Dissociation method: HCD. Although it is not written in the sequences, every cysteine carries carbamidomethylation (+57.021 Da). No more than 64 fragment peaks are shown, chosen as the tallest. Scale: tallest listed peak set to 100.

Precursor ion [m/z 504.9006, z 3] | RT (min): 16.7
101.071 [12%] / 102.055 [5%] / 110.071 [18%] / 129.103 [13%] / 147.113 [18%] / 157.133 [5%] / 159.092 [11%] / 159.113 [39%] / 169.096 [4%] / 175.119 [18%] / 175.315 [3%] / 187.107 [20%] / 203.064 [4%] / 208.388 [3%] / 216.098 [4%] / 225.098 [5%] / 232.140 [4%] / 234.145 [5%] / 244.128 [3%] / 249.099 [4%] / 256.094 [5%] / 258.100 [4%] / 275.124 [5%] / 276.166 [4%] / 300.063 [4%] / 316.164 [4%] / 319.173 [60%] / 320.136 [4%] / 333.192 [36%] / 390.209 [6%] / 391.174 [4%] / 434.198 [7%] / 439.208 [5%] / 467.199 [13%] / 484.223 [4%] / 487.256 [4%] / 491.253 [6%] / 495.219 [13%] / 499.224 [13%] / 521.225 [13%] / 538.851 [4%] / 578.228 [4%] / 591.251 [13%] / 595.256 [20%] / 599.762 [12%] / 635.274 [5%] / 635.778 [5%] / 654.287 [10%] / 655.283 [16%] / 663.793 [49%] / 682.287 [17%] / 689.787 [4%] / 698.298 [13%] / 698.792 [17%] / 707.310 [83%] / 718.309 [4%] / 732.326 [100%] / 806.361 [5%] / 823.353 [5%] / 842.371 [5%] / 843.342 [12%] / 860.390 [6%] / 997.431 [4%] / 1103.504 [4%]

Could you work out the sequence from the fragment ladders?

The precursor at m/z 504.9006 with charge 3+ has a neutral mass of 1511.680 Da.

y fragments, read from the C-terminus, starting with one water and one proton (19.018):
y1 175.119: +156.101 = R
y2 232.140: +57.021 = G
y3 319.173: +87.033 = S
y4 434.198: +115.025 = a gap consistent with D
y5 521.225: +87.027 = S
y6 635.274: +114.049 = N
y7 732.326: +97.052 = P
y8 860.390: +128.064 = Q
y9 997.431: +137.041 = H
MH+ - last y ion: 515.26 = residues left unassigned

From the N-terminus, the b series, with one proton (1.007) as its origin:
b2 187.107: +186.100 = a gap consistent with S + V
b3 244.128: +57.021 = G

Across the two ladders, b 244.128 to the complement of y 997.431: 272.14 = residues left unassigned

That gives [gap 186.100]G[gap 272.14]HQPNS[gap 115.025]SGR; these steps do not settle the rest.

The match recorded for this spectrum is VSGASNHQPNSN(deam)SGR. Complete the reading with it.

186.100: VS, 186.100 by calculation
272.14: ASN, 272.112 by calculation
115.025: N(deam), 115.027 by calculation
The whole peptide comes to 1511.671 Da, against 1511.680 measured.

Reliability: 99%
Peak assignments:
y7	732.326
y14²⁺	707.310
y3	319.173
y13²⁺	663.793
a2	159.113
b2	187.107
y1	175.119
imm H	110.071
y14-NH3²⁺	698.792
y13-NH3²⁺	655.283
y11-NH3²⁺	591.251
y5	521.225
y9²⁺	499.224
internal SNHQ	467.199
y14-H2O²⁺	698.298
y11²⁺	599.762
imm Q	101.071
y4	434.198
y8	860.390
y6	635.274
y8-H2O	842.371
internal SN(deam)	203.064
internal SGA	216.098
y9	997.431
y2	232.140
b2-H2O	169.096
b3	244.128